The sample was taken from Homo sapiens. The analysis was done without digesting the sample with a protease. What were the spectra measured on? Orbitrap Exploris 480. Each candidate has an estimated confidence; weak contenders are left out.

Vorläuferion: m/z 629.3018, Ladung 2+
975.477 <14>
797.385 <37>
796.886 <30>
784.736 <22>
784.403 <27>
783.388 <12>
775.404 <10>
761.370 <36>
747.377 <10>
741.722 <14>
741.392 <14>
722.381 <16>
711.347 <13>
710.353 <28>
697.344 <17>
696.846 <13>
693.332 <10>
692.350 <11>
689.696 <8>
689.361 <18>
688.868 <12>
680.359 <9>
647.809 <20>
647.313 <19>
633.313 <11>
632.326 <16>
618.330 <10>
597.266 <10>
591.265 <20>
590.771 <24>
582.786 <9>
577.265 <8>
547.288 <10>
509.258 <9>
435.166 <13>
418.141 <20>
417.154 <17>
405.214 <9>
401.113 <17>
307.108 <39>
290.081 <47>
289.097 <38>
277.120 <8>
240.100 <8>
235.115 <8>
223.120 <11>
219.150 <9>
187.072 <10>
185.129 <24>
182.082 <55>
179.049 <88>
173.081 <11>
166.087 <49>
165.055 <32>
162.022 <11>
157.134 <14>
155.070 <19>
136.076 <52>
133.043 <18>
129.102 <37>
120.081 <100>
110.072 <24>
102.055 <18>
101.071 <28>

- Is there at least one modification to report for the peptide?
  Yes. To be listed: carbamidomethylation on C10.

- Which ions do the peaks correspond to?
  179.049 y1 +C(+57.02); 307.108 y2 +Q; 435.166 y3 +Q; 185.129 b2 +IA; 547.288 b5 +FSQ; 710.353 b6 +Y; 289.097 y2-H2O; 290.081 y2-NH3; 417.154 y3-H2O; 418.141 y3-NH3; 693.332 b6-NH3; 157.134 a2; 405.214 internal-QYL; 101.071 immonium Q; 120.081 immonium F; 133.043 immonium C(cam); 136.076 immonium Y

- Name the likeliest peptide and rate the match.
  IAFSQYLQQC(+57.02)
P(correct): 0.99

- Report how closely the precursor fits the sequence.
  The m/z should be 629.3003 in theory, so the error is +2.5 ppm.

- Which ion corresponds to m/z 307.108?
  m/z 307.108 is labelled y2, which refers to the last 2 residues (QC), charge 1+.

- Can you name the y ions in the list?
  y1, y2 and y3.